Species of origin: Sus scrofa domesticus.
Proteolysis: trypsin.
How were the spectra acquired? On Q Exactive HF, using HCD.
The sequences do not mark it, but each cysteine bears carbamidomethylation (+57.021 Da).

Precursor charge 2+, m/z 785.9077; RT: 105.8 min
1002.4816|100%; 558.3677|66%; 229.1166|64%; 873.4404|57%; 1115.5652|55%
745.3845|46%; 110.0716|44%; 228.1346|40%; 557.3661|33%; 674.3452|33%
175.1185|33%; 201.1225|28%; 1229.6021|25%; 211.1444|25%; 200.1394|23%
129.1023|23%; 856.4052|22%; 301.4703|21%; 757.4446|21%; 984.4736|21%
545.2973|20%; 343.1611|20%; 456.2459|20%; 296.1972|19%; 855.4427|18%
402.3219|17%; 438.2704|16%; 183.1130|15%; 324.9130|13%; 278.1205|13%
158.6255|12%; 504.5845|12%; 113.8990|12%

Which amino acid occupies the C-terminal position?
Arginine, R.

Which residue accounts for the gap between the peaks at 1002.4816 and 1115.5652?
It works out to 113.0836, which fits leucine or isoleucine (L/I) (residue mass 113.0841).

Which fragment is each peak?
- 175.1185: y1 +R
- 545.2973: y4 +QLE
- 674.3452: y5 +E
- 745.3845: y6 +A
- 873.4404: y7 +Q
- 1002.4816: y8 +E
- 1115.5652: y9 +L
- 1229.6021: y10 +N
- 229.1166: b2 +ID
- 456.2459: b4 +LN
- 856.4052: y7-NH3
- 984.4736: y8-H2O
- 201.1225: a2
- 200.1394: int LN-CO
- 228.1346: int LN
- 343.1611: int DLN

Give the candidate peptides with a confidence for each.
IDLNLEQAEQLER
Certainty: 0.99

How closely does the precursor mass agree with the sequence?
Compared with the calculated m/z (785.9072), the error amounts to +0.6 ppm.

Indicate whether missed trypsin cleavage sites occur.
No.